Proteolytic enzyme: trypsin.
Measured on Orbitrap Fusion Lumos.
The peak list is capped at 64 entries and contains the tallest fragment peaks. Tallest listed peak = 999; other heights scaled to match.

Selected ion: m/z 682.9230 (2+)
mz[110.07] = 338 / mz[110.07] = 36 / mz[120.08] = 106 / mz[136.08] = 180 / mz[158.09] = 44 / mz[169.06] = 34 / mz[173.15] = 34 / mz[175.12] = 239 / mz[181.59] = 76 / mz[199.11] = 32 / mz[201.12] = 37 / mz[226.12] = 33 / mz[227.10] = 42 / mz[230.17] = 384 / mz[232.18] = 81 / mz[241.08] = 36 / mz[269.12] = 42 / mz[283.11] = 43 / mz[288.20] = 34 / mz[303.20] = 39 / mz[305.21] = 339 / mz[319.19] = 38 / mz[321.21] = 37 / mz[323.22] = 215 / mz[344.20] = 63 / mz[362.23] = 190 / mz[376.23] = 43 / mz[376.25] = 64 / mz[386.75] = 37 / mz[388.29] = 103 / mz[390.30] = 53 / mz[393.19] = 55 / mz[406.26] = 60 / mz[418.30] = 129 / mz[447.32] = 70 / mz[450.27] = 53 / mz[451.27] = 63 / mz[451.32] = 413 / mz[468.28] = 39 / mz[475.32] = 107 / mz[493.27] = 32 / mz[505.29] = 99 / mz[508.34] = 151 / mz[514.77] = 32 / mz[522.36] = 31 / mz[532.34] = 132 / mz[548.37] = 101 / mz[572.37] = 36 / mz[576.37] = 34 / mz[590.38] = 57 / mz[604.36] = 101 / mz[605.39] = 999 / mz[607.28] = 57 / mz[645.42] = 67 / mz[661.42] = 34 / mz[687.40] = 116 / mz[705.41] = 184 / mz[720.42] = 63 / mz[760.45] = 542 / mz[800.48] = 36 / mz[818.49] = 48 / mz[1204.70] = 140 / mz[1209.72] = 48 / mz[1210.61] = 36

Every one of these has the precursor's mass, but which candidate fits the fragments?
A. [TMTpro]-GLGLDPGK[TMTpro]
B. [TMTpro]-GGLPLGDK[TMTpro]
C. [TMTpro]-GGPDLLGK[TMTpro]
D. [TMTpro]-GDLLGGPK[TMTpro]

Option A, [TMTpro]-GLGLDPGK[TMTpro].

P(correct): 0.99
Peak assignments: y1 (451.32), y2 (508.34), y3 (605.39), y4 (720.42), b1 (362.23), b2 (475.32), b3 (532.34), b4 (645.42), b5 (760.45), a2 (447.32), tag ion (305.21)